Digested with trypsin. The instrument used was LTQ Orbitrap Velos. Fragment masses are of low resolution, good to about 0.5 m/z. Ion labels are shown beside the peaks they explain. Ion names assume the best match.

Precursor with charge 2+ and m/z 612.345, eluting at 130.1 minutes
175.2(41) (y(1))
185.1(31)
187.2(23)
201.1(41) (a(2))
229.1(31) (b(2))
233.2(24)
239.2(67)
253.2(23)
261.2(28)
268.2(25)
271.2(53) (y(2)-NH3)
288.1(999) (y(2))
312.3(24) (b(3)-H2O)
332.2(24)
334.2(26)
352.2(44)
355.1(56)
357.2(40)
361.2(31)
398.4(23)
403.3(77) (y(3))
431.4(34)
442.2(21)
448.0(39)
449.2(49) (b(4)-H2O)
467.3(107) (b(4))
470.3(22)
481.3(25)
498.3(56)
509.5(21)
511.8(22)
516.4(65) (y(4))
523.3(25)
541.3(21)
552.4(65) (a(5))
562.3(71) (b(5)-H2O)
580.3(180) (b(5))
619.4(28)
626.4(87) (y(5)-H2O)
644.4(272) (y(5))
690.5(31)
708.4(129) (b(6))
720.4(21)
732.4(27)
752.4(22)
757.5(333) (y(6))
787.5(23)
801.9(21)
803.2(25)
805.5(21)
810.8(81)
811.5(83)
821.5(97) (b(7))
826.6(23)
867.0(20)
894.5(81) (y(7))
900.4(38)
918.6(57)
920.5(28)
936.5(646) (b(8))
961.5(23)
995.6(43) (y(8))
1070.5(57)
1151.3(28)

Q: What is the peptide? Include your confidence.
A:
1. DLTHLQLDLR	0.99

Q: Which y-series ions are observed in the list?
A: y1, y2, y3, y4, y5, y6, y7 and y8.

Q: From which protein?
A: 60S ribosomal protein L9, putative (CGC20_6165, A0A3S7X3V0), residues 37 to 46; number of other genes with the same peptide: 2.

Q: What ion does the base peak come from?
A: The signal at m/z 288.1 is annotated y(2): the last 2 residues (LR), charge 1+.

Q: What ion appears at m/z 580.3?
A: What appears at m/z 580.3 is b(5), namely the first 5 residues (DLTHL), charge 1+.